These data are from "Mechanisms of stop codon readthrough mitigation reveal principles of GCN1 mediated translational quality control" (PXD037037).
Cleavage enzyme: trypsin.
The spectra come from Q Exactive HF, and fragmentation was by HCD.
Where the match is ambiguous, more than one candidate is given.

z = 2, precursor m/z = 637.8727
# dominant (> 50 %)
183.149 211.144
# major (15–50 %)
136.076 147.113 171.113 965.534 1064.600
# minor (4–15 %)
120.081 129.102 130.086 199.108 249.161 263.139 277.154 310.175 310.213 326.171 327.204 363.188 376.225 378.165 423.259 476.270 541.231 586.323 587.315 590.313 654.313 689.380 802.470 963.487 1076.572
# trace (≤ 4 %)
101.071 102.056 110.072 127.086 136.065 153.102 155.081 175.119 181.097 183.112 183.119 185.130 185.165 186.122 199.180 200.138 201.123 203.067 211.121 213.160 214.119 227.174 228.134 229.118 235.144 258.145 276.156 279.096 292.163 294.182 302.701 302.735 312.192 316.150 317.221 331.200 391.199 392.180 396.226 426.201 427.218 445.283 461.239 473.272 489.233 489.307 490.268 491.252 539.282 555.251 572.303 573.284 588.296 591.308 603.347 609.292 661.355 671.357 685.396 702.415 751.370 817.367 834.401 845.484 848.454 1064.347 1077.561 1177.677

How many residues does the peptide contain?
Residue count: 11.

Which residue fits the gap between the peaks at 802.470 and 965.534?
The gap amounts to 163.064; the matching residue is tyrosine (Y) at residue mass 163.063.

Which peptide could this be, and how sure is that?
1. PIVYLVNLSEK 99%

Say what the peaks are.
ion	m/z
y1	147.113
y2	276.156
y3	363.188
y4	476.270
y5	590.313
y6	689.380
y7	802.470
y8	965.534
y9	1064.600
y10	1177.677
b2	211.144
b3	310.213
b4	473.272
y1-H2O	129.102
y1-NH3	130.086
y2-H2O	258.145
y5-H2O	572.303
y5-NH3	573.284
a2	183.149
a4	445.283
internal LS-H2O	183.112
internal IV-CO	185.165
internal VN-CO	186.122
internal NL-CO	200.138
internal LS	201.123
internal IV	213.160
internal VN	214.119
internal NL	228.134
internal VY-CO	235.144
internal YL-CO	249.161
internal VY	263.139
internal YL	277.154
internal LVN	327.204
internal IVY	376.225
internal IVYL	489.307
internal YLVN	490.268
immonium E	102.056
immonium Y	136.076

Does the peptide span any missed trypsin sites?
No.

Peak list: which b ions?
b2, b3 and b4.

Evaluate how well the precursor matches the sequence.
With a calculated m/z of 637.8714, the error comes to +2.1 ppm.